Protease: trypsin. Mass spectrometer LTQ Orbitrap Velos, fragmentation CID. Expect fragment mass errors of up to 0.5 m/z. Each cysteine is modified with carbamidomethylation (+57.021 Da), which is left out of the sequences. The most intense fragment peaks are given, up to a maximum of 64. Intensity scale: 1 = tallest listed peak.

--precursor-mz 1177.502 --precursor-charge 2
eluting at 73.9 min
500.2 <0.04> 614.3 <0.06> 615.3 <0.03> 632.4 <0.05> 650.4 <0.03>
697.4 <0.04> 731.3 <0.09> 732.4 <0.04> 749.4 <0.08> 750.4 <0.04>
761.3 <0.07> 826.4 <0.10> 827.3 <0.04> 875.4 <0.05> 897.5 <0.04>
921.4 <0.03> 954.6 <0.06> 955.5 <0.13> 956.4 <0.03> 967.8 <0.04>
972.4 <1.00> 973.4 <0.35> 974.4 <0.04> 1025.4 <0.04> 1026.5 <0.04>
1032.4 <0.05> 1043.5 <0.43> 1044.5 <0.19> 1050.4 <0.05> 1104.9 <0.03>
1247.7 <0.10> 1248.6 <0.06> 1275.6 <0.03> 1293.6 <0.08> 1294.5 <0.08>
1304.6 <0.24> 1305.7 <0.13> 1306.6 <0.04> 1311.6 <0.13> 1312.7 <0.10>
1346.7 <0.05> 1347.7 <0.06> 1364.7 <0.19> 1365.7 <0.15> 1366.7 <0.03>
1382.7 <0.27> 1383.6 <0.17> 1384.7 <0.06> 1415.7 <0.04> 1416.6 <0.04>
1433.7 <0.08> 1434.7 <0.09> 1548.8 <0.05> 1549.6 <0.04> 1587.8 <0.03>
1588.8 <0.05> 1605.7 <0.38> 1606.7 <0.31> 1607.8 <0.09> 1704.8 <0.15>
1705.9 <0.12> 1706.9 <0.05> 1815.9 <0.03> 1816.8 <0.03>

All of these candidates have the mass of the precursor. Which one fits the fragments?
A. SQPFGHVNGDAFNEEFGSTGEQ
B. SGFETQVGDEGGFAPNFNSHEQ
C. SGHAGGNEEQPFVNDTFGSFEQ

Best fit: B
b and y ions matched: 2 for A, 21 for B and 3 for C.

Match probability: 99%
Fragment assignments: y8 972.4, y9 1043.5, y15 1605.7, y8 13C 973.4, y15 13C 1606.7, b14 1382.7, y12 1304.6, b14-H2O 1364.7, y9 13C 1044.5, b14 13C 1383.6, b14-H2O 13C 1365.7, y16 1704.8, b13 1311.6, y12 13C 1305.7, y8-NH3 955.5, y16 13C 1705.9, b13 13C 1312.7, y11 1247.7, b7-H2O 731.3, b13-H2O 1293.6, b7 749.4, y13 1433.7, y6 761.3, y5 614.3, y11 13C 1248.6, b10 1050.4, b10-H2O 1032.4, b6-H2O 632.4, y14 1548.8, y7 875.4, y9-NH3 1026.5, y13-NH3 1416.6, b7 13C 750.4, y13-H2O 1415.7, y4 500.2, y14 13C 1549.6, b9 921.4, y8-NH3 13C 956.4, y5 13C 615.3, b6 650.4, y15-H2O 1587.8